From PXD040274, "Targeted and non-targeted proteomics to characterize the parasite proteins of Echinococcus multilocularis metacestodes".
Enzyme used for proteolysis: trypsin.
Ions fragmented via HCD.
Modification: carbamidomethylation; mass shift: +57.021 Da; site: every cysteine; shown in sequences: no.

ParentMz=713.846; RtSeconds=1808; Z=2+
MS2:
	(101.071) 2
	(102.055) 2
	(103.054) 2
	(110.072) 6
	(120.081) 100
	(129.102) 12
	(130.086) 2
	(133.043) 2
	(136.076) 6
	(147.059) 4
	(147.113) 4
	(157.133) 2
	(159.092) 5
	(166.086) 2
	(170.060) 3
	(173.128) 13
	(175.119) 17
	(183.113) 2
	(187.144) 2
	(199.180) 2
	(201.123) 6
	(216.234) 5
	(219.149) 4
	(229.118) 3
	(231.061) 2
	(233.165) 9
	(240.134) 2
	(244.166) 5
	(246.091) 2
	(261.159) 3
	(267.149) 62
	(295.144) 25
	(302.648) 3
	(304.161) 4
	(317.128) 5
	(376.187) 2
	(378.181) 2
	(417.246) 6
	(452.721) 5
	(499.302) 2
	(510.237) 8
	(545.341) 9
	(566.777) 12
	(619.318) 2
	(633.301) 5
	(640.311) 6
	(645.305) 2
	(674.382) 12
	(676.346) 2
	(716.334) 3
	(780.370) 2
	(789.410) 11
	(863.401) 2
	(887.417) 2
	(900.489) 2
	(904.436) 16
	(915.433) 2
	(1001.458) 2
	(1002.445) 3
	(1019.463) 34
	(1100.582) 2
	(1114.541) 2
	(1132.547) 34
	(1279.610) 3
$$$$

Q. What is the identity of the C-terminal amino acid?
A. R, that is, arginine.

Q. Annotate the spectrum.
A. imm(E) at 102.055 | imm(F) at 120.081 | y1+ at 175.119 | int LD-CO at 201.123 | int LD at 229.118 | int DD at 231.061 | int FL-CO at 233.165 | int FL at 261.159 | a2+ at 267.149 | b2+ at 295.144 | y2+ at 304.161 | int FLD at 376.187 | y3+ at 417.246 | y7++ at 452.721 | y8++ at 510.237 | y4+ at 545.341 | y9++ at 566.777 | y10++ at 640.311 | y5+ at 674.382 | y6+ at 789.410 | y7-NH3+ at 887.417 | y7+ at 904.436 | y8-H2O+ at 1001.458 | y8-NH3+ at 1002.445 | y8+ at 1019.463 | y9-H2O+ at 1114.541 | y9+ at 1132.547 | y10+ at 1279.610

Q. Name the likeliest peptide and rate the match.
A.
  FFLDDDEKLER: secure

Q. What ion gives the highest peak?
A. What appears at m/z 120.081 is imm(F), namely the immonium ion of phenylalanine.